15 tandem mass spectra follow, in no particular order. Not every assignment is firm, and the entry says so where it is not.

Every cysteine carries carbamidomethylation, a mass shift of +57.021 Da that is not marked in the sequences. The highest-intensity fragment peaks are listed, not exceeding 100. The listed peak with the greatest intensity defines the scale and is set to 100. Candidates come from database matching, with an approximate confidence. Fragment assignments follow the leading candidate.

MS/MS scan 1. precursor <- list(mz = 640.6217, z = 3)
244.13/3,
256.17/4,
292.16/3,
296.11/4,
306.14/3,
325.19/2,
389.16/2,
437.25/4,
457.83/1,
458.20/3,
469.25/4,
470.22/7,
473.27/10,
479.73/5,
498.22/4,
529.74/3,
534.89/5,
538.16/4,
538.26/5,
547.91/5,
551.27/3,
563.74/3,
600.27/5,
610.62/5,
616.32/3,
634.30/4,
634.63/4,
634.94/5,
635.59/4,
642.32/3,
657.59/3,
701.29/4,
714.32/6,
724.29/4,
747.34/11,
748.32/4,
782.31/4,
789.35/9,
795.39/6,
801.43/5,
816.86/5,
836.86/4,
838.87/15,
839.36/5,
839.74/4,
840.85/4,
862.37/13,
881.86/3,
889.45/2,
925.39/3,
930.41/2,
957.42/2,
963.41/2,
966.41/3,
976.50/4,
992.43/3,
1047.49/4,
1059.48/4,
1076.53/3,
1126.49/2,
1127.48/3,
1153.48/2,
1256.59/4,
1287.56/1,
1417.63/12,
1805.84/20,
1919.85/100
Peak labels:
y4 473.27
y6 +NC 747.34
y7 +N[+0.9840] 862.37
y8 +T 963.41
y9 +Y 1126.49
y9²⁺ 563.74
y11 +YK 1417.63
y12²⁺ +C 789.35
y13²⁺ +V 838.87
b2 +DK 244.13
b8²⁺ 529.74
b10 +N[+0.9840]N 1287.56
b11²⁺ +C 724.29
b13²⁺ +PQ 836.86
b3-H2O 325.19
b7-H2O²⁺ 470.22
p-H2O³⁺ 634.63
p-NH3³⁺ 634.94
p 1919.85
Call: DKVCYKYTN[+0.9840]NCPQTK [fairly confident] or DKVCYKYTNN[+0.9840]CPQTK [doubtful]
The site of the modification is ambiguous.

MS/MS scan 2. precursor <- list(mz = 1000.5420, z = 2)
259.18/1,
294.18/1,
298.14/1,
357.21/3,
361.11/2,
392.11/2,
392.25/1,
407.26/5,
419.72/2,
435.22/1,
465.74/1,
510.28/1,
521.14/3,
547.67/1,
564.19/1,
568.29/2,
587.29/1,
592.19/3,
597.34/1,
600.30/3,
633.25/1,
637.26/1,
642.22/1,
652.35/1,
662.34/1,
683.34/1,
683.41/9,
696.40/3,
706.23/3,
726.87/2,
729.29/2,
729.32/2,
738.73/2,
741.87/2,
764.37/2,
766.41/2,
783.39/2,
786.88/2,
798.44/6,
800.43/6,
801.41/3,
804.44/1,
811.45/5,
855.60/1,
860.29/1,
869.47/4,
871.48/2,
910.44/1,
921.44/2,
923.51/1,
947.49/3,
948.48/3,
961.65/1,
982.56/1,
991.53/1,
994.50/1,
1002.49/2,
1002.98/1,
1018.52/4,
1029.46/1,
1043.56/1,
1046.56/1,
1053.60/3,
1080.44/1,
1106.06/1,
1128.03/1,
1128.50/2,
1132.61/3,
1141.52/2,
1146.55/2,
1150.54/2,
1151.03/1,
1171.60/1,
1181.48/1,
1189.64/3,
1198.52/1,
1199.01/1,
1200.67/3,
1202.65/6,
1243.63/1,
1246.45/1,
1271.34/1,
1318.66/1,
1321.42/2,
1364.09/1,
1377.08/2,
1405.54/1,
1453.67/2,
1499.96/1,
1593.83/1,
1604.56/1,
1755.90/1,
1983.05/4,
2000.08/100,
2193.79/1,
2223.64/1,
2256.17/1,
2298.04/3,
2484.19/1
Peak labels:
y2 +FK 294.18
y3 +L 407.26
y5 +YI 683.41
y6 +N[+0.9840] 798.44
y7 +A 869.47
y8 +L 982.56
y9 +A 1053.60
y10 +F 1200.67
b3 +KLD 357.21
b5 +QD 600.30
b7 +TV 800.43
b8 +F 947.49
b9 +A 1018.52
b11 +LA 1202.65
b14 +N[+0.9840]YI 1593.83
b6-H2O 683.34
b7-NH3 783.39
p-H2O²⁺ 991.53
p 2000.08
Call: KLDQDTVFALAN[+0.9840]YILFK [confident]

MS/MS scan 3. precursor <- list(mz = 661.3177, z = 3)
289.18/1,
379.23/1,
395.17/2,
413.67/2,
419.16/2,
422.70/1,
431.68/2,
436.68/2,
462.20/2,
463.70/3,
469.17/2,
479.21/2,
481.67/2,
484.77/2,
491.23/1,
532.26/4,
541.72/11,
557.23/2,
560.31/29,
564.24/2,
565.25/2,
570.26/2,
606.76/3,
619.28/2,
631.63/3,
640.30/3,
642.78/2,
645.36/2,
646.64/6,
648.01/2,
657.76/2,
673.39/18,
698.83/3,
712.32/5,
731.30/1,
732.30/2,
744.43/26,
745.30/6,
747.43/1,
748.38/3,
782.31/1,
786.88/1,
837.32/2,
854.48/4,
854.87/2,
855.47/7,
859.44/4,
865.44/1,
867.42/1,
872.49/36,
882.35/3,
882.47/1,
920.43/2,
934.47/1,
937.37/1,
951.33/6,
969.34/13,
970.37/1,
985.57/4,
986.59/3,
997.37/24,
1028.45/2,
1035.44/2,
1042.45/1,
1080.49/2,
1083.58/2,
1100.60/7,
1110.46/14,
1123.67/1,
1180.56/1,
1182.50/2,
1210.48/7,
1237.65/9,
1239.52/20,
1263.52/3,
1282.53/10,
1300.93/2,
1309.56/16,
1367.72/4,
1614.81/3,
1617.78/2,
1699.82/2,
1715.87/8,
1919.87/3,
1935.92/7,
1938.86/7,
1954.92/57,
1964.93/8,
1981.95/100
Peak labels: none
Call: none found

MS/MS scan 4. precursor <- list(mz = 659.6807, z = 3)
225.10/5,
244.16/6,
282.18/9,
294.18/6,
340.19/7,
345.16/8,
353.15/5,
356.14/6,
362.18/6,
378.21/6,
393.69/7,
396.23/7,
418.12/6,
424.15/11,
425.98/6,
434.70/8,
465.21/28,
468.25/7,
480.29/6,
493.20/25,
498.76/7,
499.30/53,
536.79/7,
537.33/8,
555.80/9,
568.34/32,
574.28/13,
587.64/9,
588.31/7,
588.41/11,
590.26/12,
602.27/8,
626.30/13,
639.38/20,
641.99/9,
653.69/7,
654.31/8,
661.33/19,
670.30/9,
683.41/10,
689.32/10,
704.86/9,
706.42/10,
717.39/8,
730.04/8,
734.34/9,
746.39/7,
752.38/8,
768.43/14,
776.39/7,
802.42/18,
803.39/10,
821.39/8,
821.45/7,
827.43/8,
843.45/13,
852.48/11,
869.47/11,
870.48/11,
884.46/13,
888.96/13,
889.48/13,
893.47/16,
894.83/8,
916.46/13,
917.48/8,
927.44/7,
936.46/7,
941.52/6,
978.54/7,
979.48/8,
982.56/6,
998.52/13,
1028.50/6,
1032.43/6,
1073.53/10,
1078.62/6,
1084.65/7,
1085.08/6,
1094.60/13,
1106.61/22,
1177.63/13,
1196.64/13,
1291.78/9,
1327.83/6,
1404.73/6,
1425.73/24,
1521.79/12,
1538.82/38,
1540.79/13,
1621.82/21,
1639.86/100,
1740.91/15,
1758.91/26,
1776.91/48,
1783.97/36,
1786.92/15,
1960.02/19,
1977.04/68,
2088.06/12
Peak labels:
y4 499.30
y6 +AI 683.41
y7 +C 843.45
y9 +KL 1084.65
y12 +FGD[+21.9819] 1425.73
y13 +L 1538.82
y14 +T 1639.86
y15 +H 1776.91
y15²⁺ 888.96
y12-NH3²⁺ 704.86
y13-NH3 1521.79
y14-H2O 1621.82
y15-H2O 1758.91
p 1977.04
internal AIP 282.18
Call: SLHTLFGDKLCAIPNLR with a sodium ion in place of a proton (+21.982 Da) (unlocalised) [fairly confident]

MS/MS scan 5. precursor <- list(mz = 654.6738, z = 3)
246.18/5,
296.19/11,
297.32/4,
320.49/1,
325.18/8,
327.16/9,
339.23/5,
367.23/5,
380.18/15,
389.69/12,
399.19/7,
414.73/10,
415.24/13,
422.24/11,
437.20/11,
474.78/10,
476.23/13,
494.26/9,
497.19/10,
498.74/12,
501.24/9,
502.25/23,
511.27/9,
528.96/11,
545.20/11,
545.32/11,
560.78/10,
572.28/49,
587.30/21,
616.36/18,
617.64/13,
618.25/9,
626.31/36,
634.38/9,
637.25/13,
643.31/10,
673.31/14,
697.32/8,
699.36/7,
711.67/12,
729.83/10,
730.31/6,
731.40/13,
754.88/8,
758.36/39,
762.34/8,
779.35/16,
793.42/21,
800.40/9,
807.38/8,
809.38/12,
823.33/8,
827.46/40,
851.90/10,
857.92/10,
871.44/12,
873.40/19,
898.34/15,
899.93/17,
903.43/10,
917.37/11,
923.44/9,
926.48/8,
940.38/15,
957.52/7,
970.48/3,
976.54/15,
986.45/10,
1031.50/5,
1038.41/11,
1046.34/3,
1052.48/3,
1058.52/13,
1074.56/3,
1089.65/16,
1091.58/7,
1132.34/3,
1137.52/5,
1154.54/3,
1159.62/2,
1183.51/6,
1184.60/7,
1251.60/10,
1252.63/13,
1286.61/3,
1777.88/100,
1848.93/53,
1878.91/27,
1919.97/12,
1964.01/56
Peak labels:
y3 +YYR 501.24
y4 +A 572.28
y5 +W 758.36
y6 +D 873.40
y6²⁺ 437.20
y9 +PAI 1154.54
y10 +P 1251.60
y10²⁺ 626.31
y12²⁺ +EK 754.88
y15 +SLS[-18.0106] 1777.88
y16 +A 1848.93
b10 976.54
b11 +I 1089.65
b11²⁺ 545.32
b14²⁺ +DWA 731.40
y9-NH3 1137.52
b4-H2O 367.23
Call: LASLS[-18.0106]EKPPAIDWAYYR [tentative] or LAS[-18.0106]LSEKPPAIDWAYYR [doubtful] or LASLSE[-18.0106]KPPAIDWAYYR [doubtful]
The site of the modification is ambiguous.

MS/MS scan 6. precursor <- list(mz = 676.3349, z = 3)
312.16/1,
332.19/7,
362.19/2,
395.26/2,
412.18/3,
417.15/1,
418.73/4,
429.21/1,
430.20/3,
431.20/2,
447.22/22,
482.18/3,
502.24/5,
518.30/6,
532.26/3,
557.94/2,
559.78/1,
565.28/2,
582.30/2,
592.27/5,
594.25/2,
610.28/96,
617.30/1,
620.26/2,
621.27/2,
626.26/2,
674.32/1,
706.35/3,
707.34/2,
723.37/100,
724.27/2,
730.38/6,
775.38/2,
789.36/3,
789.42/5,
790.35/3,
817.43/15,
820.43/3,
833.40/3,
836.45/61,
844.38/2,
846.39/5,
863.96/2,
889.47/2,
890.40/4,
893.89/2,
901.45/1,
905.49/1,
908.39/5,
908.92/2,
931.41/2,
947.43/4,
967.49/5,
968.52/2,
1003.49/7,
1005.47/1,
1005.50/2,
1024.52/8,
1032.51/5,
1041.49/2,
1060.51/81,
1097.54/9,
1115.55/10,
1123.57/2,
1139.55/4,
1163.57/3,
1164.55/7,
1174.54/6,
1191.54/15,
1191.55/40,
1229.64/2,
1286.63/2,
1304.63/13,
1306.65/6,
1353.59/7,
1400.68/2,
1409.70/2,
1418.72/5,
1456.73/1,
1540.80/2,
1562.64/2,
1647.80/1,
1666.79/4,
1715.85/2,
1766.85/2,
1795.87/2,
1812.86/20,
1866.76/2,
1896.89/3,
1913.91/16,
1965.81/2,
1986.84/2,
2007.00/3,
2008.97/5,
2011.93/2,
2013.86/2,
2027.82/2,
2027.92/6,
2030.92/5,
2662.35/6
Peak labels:
y3 +GQK 332.19
y4 +N[+0.9840] 447.22
y5 +Y 610.28
y6 +L 723.37
y6²⁺ 362.19
y7 +L 836.45
y7²⁺ 418.73
y8 +M 967.49
y9 +G 1024.52
y10 +D 1139.55
y15²⁺ 833.40
y16 +F 1812.86
y17 +T 1913.91
b4 518.30
b6 +PD 730.38
b7 +S 817.43
b9 +AD 1003.49
b9²⁺ 502.24
b10 +G 1060.51
b11 +M 1191.55
b12 +L 1304.63
y4-NH3 430.20
y15-H2O 1647.80
y17-NH3 1896.89
b11-NH3 1174.54
b12-H2O 1286.63
b13-NH3 1400.68
a7 789.42
a10 1032.51
Call: ITFRPDSADGMLLYN[+0.9840]GQK [confident]

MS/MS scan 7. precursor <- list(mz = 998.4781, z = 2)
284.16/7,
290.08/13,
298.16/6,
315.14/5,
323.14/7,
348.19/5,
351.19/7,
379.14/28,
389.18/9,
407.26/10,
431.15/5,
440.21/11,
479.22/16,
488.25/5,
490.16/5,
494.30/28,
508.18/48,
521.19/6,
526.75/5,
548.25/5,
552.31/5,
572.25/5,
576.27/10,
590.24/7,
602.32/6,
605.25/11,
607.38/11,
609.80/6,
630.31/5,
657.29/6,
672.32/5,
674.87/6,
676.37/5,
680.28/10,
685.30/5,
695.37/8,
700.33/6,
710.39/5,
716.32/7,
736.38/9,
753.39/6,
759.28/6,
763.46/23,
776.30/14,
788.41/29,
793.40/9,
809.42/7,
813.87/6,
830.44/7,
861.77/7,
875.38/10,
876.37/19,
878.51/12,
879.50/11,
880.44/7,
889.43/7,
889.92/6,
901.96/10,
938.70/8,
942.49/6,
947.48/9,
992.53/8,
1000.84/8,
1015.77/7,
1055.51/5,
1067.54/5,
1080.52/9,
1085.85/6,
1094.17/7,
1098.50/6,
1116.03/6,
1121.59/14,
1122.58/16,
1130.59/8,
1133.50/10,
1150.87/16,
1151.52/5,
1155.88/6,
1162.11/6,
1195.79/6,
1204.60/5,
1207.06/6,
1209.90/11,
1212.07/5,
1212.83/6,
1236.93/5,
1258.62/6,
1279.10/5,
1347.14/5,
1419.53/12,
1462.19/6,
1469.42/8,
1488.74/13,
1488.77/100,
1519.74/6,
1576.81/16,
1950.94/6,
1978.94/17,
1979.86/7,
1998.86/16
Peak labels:
y3 +FIK 407.26
y4 +S 494.30
y5 +L 607.38
y7 +GV 763.46
y8 +N[+0.9840] 878.51
y9 +N 992.53
y10 +E 1121.59
y14 1488.77
y15²⁺ +E 809.42
y16²⁺ +C 889.43
b3 +AFC 379.14
b4 +E 508.18
b5 +P 605.25
b7 +GN 776.30
b8 +V 875.38
y11-NH3²⁺ 602.32
y14-NH3²⁺ 736.38
y16-H2O²⁺ 880.44
b7-NH3 759.28
internal LSF 348.19
Call: AFCEPGNVENN[+0.9840]GVLSFIK [fairly confident]

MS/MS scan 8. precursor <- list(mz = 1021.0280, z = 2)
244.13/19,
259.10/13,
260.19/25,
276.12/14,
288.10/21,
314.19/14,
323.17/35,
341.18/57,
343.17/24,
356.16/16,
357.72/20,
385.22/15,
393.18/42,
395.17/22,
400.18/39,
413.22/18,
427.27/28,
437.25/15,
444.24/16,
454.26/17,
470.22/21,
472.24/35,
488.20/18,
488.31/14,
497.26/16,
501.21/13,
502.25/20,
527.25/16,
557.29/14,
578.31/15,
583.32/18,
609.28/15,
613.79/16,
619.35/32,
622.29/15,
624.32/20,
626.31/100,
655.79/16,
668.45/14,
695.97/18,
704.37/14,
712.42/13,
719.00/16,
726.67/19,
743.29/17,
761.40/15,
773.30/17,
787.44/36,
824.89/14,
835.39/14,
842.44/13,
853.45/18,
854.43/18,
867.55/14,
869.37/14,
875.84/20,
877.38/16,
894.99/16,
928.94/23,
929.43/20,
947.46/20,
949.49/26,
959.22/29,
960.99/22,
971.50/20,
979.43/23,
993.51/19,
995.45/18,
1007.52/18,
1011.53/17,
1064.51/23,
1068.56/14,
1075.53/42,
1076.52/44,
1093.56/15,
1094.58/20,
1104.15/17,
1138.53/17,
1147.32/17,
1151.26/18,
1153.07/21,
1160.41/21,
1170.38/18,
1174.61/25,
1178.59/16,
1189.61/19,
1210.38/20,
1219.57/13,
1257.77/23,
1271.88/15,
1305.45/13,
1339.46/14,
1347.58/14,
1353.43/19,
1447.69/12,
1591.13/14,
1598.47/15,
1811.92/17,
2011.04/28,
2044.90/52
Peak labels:
y2 +LK 260.19
y4 +LD 488.31
y5 +M 619.35
y7 +PA 787.44
y8 +C 947.46
y10 +GA 1075.53
b3 +[+26.0157]-QSV 341.18
b4 +I 454.26
b6 +GD 626.31
b8 +IN 853.45
b11 +IGA 1094.58
y16-NH3²⁺ 842.44
b3-H2O 323.17
b6-NH3 609.28
b9-NH3 949.49
internal PAML 413.22
Call: [+26.0157]-QSVIGDINIGACPAMLDLK [fairly confident]

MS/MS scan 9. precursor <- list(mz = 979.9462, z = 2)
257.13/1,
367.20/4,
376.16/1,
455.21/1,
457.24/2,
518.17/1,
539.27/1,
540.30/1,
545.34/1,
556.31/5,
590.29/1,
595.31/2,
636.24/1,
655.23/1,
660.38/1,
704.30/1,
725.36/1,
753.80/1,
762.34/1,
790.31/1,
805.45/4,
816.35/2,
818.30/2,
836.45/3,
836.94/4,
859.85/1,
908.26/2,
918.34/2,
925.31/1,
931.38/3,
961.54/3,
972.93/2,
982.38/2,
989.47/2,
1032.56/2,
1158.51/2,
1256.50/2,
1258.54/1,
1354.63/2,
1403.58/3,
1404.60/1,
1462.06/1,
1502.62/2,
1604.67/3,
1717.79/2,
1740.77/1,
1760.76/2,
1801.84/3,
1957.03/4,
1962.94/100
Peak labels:
y3 +YGK 367.20
y5 +DI 595.31
y11 1256.50
y12 +F 1403.58
y13 +V 1502.62
b4 457.24
b5 +V 556.31
b9 989.47
y15-H2O 1740.77
Call: ISQQVFDGNN[+0.9840]MEDIYGK [leaning] or ISQQVFDGN[+0.9840]NMEDIYGK [doubtful]
The site of the modification is ambiguous.

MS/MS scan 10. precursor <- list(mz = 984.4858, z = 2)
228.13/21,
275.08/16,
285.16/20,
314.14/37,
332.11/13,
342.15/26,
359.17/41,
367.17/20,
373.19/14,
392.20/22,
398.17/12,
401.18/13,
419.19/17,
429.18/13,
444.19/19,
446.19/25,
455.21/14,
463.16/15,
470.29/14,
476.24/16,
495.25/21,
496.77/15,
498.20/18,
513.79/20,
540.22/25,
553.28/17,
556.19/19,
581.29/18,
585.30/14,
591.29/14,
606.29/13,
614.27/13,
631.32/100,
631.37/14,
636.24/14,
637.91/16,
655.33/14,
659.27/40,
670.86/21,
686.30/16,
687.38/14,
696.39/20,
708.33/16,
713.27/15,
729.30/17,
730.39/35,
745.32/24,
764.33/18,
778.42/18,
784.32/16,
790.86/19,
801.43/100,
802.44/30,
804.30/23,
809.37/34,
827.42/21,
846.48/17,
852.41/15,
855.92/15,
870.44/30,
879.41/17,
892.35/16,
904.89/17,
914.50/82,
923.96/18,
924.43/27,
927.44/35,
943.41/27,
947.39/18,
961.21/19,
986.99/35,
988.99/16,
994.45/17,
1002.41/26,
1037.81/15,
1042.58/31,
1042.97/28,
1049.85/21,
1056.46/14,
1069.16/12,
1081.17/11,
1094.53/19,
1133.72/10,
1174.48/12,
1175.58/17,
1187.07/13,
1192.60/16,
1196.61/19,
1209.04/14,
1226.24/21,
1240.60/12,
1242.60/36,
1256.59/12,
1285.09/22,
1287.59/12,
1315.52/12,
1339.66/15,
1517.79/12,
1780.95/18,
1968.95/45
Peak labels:
y3 +SAH 314.14
y6 +FAV 631.32
y7 +V 730.39
y8 +A 801.43
y9 +I 914.50
y10 +Q 1042.58
b2 +NL 228.13
b3 +M 359.17
b3-NH3 342.15
b4-NH3 429.18
b7-H2O 745.32
Call: NLMSSTEYQIAVFAVSAH [fairly confident]

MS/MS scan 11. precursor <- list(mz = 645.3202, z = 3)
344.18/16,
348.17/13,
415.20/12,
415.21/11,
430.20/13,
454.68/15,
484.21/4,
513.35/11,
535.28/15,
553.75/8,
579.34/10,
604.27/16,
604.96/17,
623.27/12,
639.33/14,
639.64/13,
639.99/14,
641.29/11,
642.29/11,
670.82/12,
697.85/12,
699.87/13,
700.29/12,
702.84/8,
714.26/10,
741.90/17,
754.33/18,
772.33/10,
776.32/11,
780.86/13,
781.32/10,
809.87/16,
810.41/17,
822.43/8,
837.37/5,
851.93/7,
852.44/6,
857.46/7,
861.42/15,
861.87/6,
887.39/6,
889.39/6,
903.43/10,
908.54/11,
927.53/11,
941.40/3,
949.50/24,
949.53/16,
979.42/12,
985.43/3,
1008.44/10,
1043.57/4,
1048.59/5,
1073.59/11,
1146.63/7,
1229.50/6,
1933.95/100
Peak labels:
y5 513.35
y8 +VWE[+21.9819] 949.50
y9 +V 1048.59
y12²⁺ +TMN 697.85
b6 641.29
b7 +M 772.33
b9 +NV 985.43
y15-NH3²⁺ 851.93
b6-H2O 623.27
b7-H2O 754.33
b9-H2O²⁺ 484.21
p-NH3³⁺ 639.64
p 1933.95
Call: DVTHSTMNVVWEPVLGK with a sodium ion in place of a proton (+21.982 Da); the site is not settled [tentative]

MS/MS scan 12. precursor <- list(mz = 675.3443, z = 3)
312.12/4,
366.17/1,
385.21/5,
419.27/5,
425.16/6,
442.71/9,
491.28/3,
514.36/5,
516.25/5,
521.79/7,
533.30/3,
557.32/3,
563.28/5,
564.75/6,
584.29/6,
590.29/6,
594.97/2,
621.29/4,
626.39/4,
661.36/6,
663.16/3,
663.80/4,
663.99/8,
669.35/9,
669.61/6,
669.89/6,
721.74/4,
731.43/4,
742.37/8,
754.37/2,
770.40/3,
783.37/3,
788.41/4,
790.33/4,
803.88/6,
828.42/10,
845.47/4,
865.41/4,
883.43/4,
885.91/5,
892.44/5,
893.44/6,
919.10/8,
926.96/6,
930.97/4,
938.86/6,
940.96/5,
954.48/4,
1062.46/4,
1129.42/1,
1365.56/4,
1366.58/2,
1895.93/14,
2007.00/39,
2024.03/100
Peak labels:
y5 533.30
y8 +LQA 845.47
y10²⁺ +LE[+37.9469] 563.28
y17 1895.93
b10²⁺ 590.29
b14²⁺ 803.88
y16-NH3²⁺ 883.43
b17-NH3²⁺ 930.97
p-H2O³⁺ 669.35
p 2024.03
Call: KLEGDLKDLELQADSAIK plus a calcium ion in place of two protons (+37.947 Da), site not determined [doubtful]

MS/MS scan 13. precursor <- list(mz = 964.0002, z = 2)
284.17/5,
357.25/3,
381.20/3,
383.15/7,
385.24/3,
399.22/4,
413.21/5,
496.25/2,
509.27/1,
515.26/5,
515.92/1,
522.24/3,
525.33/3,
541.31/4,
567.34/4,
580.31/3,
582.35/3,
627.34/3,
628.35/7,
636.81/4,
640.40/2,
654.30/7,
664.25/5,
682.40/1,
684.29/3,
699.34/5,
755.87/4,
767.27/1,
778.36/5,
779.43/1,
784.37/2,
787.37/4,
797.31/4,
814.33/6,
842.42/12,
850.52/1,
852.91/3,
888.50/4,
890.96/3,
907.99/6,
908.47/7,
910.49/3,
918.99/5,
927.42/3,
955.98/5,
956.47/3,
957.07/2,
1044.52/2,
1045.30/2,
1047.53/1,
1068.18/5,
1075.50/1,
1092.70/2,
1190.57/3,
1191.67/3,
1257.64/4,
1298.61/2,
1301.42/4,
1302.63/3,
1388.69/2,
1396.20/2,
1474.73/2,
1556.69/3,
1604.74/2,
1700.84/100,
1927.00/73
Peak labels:
y5 654.30
y6 +C 814.33
y7 +L 927.42
y12 1474.73
y14 +PE 1700.84
b6 627.34
b12 1388.69
y6-NH3 797.31
y14-NH3²⁺ 842.42
Call: ILPESSILFLCDLQEK with a sodium ion in place of a proton (+21.982 Da); the site is not settled [tentative]

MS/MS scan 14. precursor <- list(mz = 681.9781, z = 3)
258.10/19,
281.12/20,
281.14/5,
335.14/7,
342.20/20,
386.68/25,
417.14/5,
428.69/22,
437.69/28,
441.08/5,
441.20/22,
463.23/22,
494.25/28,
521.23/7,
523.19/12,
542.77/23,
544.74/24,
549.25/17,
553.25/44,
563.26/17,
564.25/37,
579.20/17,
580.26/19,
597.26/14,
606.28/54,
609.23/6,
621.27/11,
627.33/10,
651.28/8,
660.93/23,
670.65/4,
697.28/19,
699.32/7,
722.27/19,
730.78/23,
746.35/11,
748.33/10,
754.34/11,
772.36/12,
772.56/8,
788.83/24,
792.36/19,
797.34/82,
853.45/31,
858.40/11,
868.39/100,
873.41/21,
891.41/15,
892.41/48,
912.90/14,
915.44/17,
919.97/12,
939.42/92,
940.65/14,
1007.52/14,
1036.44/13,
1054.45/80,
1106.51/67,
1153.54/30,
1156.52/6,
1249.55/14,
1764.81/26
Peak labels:
y6 797.34
y7 +A 868.39
y8 +A 939.42
y9 +D 1054.45
y14²⁺ 748.33
b4 549.25
b5 +G 606.28
b8 +PST 891.41
b10²⁺ +VD 553.25
y9-H2O 1036.44
b7-H2O 772.36
b7-H2O²⁺ 386.68
b8-H2O 873.41
b8-NH3²⁺ 437.69
b10-NH3²⁺ 544.74
b11-NH3²⁺ 580.26
b16-H2O 1764.81
internal WDD 417.14
Call: HWPQGPSTVDAAFSWDDK [fairly confident]

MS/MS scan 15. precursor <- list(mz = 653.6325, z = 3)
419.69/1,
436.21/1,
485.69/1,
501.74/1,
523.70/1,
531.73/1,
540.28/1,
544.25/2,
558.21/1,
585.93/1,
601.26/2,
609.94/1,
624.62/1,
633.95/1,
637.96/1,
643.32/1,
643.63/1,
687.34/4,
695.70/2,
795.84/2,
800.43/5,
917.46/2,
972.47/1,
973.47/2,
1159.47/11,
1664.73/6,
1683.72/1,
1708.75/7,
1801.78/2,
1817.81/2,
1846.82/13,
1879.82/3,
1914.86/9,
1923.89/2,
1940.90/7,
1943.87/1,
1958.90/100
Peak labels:
y4 540.28
y5 +F 687.34
y6 +I 800.43
y8 +GD 972.47
y15 1708.75
b11 1159.47
b15 1683.72
b9-NH3²⁺ 485.69
p 1958.90
Call: IHGQTIPSDGDIFTYTR, carrying a calcium ion in place of two protons (+37.947 Da) at an undetermined site [tentative]

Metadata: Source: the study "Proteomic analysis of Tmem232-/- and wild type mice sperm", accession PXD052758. Source species: Mus musculus. Peptides were produced with trypsin as the protease. Source instrument: timsTOF Pro. Processing: isotope clusters collapsed and converted to charge 1; other peaks left as measured.